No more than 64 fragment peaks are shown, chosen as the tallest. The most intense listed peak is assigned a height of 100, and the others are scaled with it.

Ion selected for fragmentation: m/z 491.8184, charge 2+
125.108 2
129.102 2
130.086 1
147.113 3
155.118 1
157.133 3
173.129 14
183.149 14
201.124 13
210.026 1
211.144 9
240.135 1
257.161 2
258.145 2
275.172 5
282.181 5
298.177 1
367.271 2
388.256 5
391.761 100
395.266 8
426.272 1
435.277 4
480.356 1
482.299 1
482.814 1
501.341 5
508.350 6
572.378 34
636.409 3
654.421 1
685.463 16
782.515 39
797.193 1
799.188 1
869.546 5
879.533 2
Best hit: LSPLALIQK
P(correct): 0.99
Formula: C46H83N11O12 | Calculated monoisotopic mass: 981.6223 Da | Error: -0.0 ppm | Bonds covered: 8 of 8 | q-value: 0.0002 | Protein: Argininosuccinate synthase (argG, Q3ZYG0) | Residues: 234-242 | Taxon: Dehalococcoides mccartyi | Measured neutral mass: 981.622 Da
Fragment annotation: y1 147.113, y2 275.172, y3 388.256, y4 501.341, y5 572.378, y6 685.463, y7 782.515, y7²⁺ 391.761, y8 869.546, y8²⁺ 435.277, b2 201.124, b3 298.177, b5 482.299, y1-H2O 129.102, y1-NH3 130.086, y2-H2O 257.161, y2-NH3 258.145, y8-H2O²⁺ 426.272, a2 173.129, p-H2O²⁺ 482.814, int PL-CO 183.149, int PL 211.144, int PLA 282.181, int PLAL 395.266, int PLALI 508.350, int PLALIQ 636.409

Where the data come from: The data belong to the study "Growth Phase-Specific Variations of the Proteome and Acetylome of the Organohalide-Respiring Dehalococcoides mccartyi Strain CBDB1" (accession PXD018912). This one is from Dehalococcoides mccartyi CBDB1. The study examines how the proteome and the lysine acetylome of the organohalide-respiring bacterium Dehalococcoides mccartyi strain CBDB1 change across growth phases when it grows on 1,2,3-trichlorobenzene. Triplicate cultures were harvested in exponential and stationary phase. A second experiment also covered the inoculum and a control culture without electron acceptor, alongside transcript quantification of reductive dehalogenase genes. The sample: strain: CBDB1; material: cells; medium: carbonate-buffered synthetic medium with acetate, hydrogen and 1,2,3-trichlorobenzene. Digest: trypsin.